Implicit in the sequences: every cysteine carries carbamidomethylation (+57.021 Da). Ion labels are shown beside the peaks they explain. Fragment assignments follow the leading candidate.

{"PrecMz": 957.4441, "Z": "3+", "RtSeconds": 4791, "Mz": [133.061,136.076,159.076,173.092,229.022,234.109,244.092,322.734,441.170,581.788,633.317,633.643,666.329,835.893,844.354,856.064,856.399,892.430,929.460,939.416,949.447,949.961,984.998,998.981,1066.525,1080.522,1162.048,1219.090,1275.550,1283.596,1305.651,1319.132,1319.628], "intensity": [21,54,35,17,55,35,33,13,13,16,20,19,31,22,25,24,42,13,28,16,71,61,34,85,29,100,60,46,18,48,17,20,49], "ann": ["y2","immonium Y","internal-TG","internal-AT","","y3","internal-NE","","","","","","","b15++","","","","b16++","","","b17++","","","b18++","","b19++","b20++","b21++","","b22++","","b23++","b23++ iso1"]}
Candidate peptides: {"PTGTYHGDSDLQLERINVYYNEATGG": "90%"}
PTMs: none
Elemental formula: C124H184N34O45
Monoisotopic mass: 2869.3155 Da
Precursor mass error: -1.7 ppm
Backbone bonds with an ion: 10 of 25
Observed mass: 2869.310 Da

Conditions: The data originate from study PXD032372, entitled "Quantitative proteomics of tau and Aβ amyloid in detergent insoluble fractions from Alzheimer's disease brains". Species of origin: Homo sapiens. Enzyme used for proteolysis: Lys-N. Recorded with HCD fragmentation (instrument: Orbitrap Eclipse).